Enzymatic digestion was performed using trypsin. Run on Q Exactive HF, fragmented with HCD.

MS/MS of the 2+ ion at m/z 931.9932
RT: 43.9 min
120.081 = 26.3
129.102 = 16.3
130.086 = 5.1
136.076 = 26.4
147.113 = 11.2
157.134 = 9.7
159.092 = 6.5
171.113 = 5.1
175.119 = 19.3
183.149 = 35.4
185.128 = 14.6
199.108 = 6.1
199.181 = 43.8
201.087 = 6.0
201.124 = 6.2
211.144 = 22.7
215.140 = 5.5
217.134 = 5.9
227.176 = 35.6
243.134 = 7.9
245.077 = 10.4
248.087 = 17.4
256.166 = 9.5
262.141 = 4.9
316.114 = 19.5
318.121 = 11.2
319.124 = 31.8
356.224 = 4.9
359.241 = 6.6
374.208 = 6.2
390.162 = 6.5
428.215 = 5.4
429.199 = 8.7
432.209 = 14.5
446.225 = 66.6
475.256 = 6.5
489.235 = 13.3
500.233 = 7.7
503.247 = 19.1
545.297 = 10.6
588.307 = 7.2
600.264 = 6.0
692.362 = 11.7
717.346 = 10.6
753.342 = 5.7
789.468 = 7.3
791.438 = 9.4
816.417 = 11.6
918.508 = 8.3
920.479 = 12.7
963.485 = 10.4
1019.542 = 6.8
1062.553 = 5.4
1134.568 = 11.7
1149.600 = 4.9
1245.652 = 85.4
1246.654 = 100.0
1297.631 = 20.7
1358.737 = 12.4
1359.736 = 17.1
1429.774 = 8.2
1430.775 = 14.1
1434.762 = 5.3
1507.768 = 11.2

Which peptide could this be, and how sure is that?
ILEPIYDVEVFVPSDK - 99%

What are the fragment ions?
Imm-F (120.081), y1-H2O (129.102), y1-NH3 (130.086), Imm-Y (136.076), y1 (147.113), a2 (199.181), b2 (227.176), y2 (262.141), internal PIY (374.208), y4-H2O (428.215), y4-NH3 (429.199), y4 (446.225), internal VEVF (475.256), internal PIYD (489.235), internal EPIY (503.247), y5 (545.297), internal PIYDV (588.307), y6 (692.362), internal PIYDVE (717.346), y7 (791.438), y8 (920.479), y9 (1019.542), y10 (1134.568), y11 (1297.631), y13 (1507.768)

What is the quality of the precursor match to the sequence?
Compared with the calculated m/z (931.9929), the error amounts to +0.3 ppm.

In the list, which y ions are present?
y1, y2, y4, y5, y6, y7, y8, y9, y10, y11 and y13.

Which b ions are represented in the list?
b2.

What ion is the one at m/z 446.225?
The ion observed at m/z 446.225 is y4. It represents the last 4 residues (PSDK), charge 1+.